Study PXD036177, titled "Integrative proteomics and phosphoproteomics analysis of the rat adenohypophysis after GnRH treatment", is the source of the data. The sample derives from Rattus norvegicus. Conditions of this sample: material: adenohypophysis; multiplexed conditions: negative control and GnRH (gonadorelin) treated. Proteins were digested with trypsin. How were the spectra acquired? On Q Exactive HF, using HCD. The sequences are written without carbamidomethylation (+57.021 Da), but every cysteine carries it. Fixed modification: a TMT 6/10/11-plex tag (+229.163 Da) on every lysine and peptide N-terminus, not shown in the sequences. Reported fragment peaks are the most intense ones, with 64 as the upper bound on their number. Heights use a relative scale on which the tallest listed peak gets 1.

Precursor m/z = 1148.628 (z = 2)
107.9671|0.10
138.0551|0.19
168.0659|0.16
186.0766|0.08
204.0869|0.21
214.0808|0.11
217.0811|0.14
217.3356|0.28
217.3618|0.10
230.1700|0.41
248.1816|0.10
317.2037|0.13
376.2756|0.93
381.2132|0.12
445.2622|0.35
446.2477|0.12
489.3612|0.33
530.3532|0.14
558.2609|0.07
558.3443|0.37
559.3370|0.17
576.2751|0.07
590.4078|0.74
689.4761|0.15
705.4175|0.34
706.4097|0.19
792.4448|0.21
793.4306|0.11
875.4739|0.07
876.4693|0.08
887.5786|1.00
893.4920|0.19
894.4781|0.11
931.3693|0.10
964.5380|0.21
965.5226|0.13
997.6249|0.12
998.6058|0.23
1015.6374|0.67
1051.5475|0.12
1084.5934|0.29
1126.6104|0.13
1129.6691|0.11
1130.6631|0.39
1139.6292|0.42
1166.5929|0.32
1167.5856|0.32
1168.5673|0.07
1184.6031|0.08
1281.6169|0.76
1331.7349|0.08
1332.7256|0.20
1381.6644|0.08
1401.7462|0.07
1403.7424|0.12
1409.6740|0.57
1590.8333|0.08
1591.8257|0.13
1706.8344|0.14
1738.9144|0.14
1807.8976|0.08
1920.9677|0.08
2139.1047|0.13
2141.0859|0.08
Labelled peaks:
mz,ion
376.2756,y1
489.3612,y2
590.4078,y3
689.4761,y4
887.5786,y6
1015.6374,y7
1130.6631,y8
1332.7256,y10
1403.7424,y11
1591.8257,y13
1738.9144,y14
317.2037,b1
445.2622,b2
558.3443,b3
705.4175,b4
792.4448,b5
893.4920,b6
964.5380,b7
1051.5475,b8
1166.5929,b9
1281.6169,b10
1409.6740,b11
1706.8344,b14
1807.8976,b15
1920.9677,b16
997.6249,y7-H2O
998.6058,y7-NH3
875.4739,b6-H2O
876.4693,b6-NH3
530.3532,a3
1139.6292,p-H2O++
230.1700,cleaved tag
Top hit: SQIFSTASDN(deam)QPTVTIK
Estimated confidence: 99%
Modifications: deamidation on N10; Elemental formula: C95[13C]8H168N22[15N]2O34; Explained intensity: 71%; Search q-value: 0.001; Source protein: Endoplasmic reticulum chaperone BiP (Hspa5, P06761); Residues: 448-464; Organism: Rattus norvegicus; Observed mass: 2295.241 Da